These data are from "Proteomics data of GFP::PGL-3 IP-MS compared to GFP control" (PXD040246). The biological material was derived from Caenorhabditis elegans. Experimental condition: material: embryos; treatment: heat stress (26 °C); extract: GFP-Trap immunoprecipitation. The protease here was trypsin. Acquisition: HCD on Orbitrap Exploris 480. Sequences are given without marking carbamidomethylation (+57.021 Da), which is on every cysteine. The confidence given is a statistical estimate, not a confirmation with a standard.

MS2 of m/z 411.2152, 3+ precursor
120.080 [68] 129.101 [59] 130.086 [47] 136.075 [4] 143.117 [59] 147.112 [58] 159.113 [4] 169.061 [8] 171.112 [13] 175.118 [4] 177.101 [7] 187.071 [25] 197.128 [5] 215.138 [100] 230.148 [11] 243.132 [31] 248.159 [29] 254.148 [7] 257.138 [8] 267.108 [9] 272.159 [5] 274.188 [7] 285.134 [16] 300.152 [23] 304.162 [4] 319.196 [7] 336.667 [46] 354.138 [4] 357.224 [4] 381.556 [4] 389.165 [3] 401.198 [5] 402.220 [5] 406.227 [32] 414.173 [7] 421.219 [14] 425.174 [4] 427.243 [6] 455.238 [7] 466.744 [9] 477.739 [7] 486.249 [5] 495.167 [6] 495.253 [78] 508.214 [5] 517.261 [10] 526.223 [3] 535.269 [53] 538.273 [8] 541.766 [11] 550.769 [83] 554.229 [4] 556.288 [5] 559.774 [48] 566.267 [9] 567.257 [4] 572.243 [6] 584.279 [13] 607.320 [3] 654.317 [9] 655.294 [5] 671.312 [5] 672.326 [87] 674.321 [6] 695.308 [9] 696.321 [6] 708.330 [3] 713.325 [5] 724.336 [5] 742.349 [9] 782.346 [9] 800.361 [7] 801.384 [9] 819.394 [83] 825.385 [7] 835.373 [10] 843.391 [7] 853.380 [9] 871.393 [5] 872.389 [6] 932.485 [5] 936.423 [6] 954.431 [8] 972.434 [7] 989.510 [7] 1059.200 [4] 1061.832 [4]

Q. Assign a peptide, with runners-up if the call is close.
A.
1. IEGIFHESATK [secure]

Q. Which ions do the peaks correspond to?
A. 120.080 immonium F | 129.101 y1-H2O | 130.086 y1-NH3 | 143.117 internal GI-CO | 147.112 y1 | 169.061 internal EG-H2O | 171.112 internal GI | 187.071 internal EG | 215.138 a2 | 230.148 y2-H2O | 243.132 b2 | 248.159 y2 | 257.138 internal FH-CO | 267.108 internal HE | 272.159 a3 | 285.134 internal FH | 300.152 b3 | 319.196 y3 | 336.667 y6++ | 354.138 internal HES | 389.165 internal ESAT | 401.198 y7-H2O++ | 406.227 y4 | 414.173 internal FHE | 425.174 internal HESA | 455.238 internal GIFH | 466.744 y8++ | 486.249 y9-H2O++ | 495.253 y9++ | 517.261 y5-H2O | 535.269 y5 | 550.769 y10-H2O++ | 559.774 y10++ | 654.317 y6-H2O | 655.294 y6-NH3 | 672.326 y6 | 801.384 y7-H2O | 819.394 y7 | 932.485 y8

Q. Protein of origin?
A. Argonaute protein wago-1 (wago-1, Q21770), residues 369 to 379.